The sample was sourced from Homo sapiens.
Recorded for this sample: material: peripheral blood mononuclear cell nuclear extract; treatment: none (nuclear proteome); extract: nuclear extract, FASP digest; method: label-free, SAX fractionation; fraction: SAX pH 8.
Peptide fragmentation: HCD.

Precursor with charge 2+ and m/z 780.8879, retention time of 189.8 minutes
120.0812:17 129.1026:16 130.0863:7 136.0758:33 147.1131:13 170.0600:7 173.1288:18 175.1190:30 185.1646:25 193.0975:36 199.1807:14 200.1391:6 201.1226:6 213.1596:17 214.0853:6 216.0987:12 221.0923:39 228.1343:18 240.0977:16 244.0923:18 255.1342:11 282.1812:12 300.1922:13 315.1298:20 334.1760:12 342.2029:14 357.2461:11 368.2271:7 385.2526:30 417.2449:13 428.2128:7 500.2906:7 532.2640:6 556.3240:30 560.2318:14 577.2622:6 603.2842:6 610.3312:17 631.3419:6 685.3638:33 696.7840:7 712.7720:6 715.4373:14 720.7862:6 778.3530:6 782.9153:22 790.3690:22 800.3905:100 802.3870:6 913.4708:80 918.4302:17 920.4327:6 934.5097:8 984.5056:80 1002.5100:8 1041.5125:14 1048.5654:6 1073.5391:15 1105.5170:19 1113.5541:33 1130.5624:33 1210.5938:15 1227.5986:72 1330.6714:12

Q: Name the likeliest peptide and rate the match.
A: GYINEAIDEGNPLR
Conf.: 99%

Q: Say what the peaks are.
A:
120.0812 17 none
129.1026 16 none
130.0863 7 none
136.0758 33 immonium Y
147.1131 13 none
170.0600 7 none
173.1288 18 none
175.1190 30 y1
185.1646 25 none
193.0975 36 a2
199.1807 14 none
200.1391 6 int IN-CO
201.1226 6 none
213.1596 17 none
214.0853 6 none
216.0987 12 int NE-CO
221.0923 39 b2
228.1343 18 int IN
240.0977 16 none
244.0923 18 int NE
255.1342 11 none
282.1812 12 none
300.1922 13 none
315.1298 20 int NEA
334.1760 12 b3
342.2029 14 none
357.2461 11 none
368.2271 7 y3-NH3
385.2526 30 y3
417.2449 13 none
428.2128 7 int INEA
500.2906 7 none
532.2640 6 none
556.3240 30 y5
560.2318 14 b5-NH3
577.2622 6 b5
603.2842 6 none
610.3312 17 none
631.3419 6 none
685.3638 33 y6
696.7840 7 none
712.7720 6 none
715.4373 14 none
720.7862 6 none
778.3530 6 none
782.9153 22 none
790.3690 22 none
800.3905 100 y7
802.3870 6 none
913.4708 80 y8
918.4302 17 none
920.4327 6 none
934.5097 8 none
984.5056 80 y9
1002.5100 8 none
1041.5125 14 none
1048.5654 6 none
1073.5391 15 none
1105.5170 19 none
1113.5541 33 y10
1130.5624 33 none
1210.5938 15 none
1227.5986 72 y11
1330.6714 12 none

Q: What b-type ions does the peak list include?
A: b2, b3 and b5.